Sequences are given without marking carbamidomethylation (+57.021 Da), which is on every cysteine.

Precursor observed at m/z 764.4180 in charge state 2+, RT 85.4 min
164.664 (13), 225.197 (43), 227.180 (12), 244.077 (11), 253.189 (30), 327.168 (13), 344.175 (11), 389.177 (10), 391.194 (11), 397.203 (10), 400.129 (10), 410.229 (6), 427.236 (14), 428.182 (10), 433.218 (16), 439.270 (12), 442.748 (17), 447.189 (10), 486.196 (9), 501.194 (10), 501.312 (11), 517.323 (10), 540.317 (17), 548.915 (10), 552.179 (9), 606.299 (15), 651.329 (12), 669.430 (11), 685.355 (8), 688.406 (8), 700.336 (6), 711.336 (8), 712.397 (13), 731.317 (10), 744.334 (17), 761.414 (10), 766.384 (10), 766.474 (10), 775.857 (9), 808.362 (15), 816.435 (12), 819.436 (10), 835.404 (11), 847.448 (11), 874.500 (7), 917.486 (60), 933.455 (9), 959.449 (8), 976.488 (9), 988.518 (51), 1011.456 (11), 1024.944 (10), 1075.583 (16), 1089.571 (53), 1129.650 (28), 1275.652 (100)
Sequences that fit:
- [Delta:H(2)C(2)]-ILWTATNWVIER, 0.40
Fragment assignments:
a2 225.20
b2 253.19
b3 439.27
b4 540.32
y5-NH3 685.36
b6 712.40
y6 816.44
y7 917.49
y8 988.52
y9 1089.57
y10 1275.65

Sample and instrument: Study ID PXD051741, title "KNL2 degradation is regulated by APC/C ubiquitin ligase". The sample is from Arabidopsis thaliana. Recorded for this sample: extract: IgG bead affinity purification, in-gel tryptic digest. The peptides result from digestion with trypsin. Measured on maXis.